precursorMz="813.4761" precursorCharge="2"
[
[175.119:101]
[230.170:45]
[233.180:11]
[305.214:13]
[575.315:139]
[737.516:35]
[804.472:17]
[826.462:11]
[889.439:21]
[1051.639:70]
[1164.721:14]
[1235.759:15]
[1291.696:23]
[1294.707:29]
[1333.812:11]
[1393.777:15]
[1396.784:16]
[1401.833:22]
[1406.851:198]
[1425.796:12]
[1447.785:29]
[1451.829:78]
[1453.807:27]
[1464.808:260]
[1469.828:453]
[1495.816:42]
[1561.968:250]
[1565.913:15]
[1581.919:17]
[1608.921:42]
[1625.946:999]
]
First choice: [TMTpro]-K[TMTpro]AQDLATDR (99%)
Molecular formula: C57[13C]14H122N16[15N]4O22
Error: -1.1 ppm
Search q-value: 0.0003
Protein: Nebulin-related-anchoring protein (NRAP, A0A9F2R2M4)
Position in protein: 296-304
Species: Python bivittatus
Measured neutral mass: 1624.938 Da
Order taken from the database: A2-D4, T7-D8
Assigned peaks:
| m/z | ion |
|---|---|
| 175.119 | y1+ |
| 305.214 | tag ion |
| 575.315 | y5+ |
| 737.516 | b1+ |
| 804.472 | precursor-H2O++ |
| 889.439 | y8+ |
| 1051.639 | b4+ |
| 1164.721 | b5+ |
| 1235.759 | b6+ |
| 1451.829 | b8+ |
| 1625.946 | precursor+ |

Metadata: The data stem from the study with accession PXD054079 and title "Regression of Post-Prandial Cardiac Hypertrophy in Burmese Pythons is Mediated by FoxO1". Source organism: Python bivittatus. Conditions of this sample: material: heart ventricle tissue; mixed: pooled feeding timepoints (TMT multiplex). Proteolysis was carried out with trypsin. MS/MS acquired on Q Exactive HF-X. Fragment peaks have been charge-reduced to 1+ wherever their charge could be determined.